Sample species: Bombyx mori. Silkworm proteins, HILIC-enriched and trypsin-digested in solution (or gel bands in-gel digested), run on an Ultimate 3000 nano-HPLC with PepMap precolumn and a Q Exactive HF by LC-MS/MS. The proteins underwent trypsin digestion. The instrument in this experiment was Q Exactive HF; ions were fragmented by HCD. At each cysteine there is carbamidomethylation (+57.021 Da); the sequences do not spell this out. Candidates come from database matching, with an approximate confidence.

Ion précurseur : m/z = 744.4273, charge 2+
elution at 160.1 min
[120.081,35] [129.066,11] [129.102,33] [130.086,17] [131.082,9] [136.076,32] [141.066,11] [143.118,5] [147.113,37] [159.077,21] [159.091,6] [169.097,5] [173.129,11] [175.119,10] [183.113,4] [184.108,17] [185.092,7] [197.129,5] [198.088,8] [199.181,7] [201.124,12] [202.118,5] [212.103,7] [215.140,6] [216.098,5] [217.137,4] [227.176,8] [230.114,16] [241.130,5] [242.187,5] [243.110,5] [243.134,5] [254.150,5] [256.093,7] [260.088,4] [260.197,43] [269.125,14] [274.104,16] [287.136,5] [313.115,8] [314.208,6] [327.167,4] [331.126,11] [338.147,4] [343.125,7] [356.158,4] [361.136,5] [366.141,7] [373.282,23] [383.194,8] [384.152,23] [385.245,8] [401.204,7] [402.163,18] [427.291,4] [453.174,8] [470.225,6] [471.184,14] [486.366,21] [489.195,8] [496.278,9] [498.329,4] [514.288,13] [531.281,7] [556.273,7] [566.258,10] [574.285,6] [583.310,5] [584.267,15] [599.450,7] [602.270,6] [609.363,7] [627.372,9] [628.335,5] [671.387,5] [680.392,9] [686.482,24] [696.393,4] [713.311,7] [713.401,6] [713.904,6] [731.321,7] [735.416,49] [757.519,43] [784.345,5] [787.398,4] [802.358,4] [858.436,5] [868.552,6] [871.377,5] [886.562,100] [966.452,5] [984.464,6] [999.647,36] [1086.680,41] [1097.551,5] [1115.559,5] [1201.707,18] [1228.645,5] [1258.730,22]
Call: AGTGDSIEASILILK
Probability: 99%
Modifications: none | Precursor error: +10.6 ppm | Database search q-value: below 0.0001 | Residues whose order the peaks leave open: A1-G2
Marked peaks:
- 147.113: y1
- 260.197: y2
- 373.282: y3
- 486.366: y4
- 599.450: y5
- 686.482: y6
- 757.519: y7
- 886.562: y8
- 999.647: y9
- 1086.680: y10
- 1201.707: y11
- 1258.730: y12
- 680.392: y13++
- 129.066: b2
- 230.114: b3
- 287.136: b4
- 402.163: b5
- 489.195: b6
- 731.321: b8
- 802.358: b9
- 1115.559: b12
- 1228.645: b13
- 129.102: y1-H2O
- 130.086: y1-NH3
- 242.187: y2-H2O
- 868.552: y8-H2O
- 671.387: y13-H2O++
- 212.103: b3-H2O
- 269.125: b4-H2O
- 384.152: b5-H2O
- 471.184: b6-H2O
- 584.267: b7-H2O
- 713.311: b8-H2O
- 784.345: b9-H2O
- 871.377: b10-H2O
- 984.464: b11-H2O
- 1097.551: b12-H2O
- 202.118: a3
- 735.416: parent-H2O++
- 131.082: int. GT-CO
- 141.066: int. GT-H2O
- 159.077: int. GT
- 173.129: int. SI-CO
- 183.113: int. SI-H2O
- 198.088: int. GTG-H2O
- 199.181: int. IL-CO
- 201.124: int. SI
- 215.140: int. IE-CO
- 216.098: int. GTG
- 227.176: int. IL
- 243.134: int. IE
- 256.093: int. TGD-H2O
- 260.088: int. GDS
- 274.104: int. TGD
- 314.208: int. SIL
- 331.126: int. GTGD
- 361.136: int. TGDS
- 385.245: int. ASIL
- 401.204: int. SIEA
- 427.291: int. SILI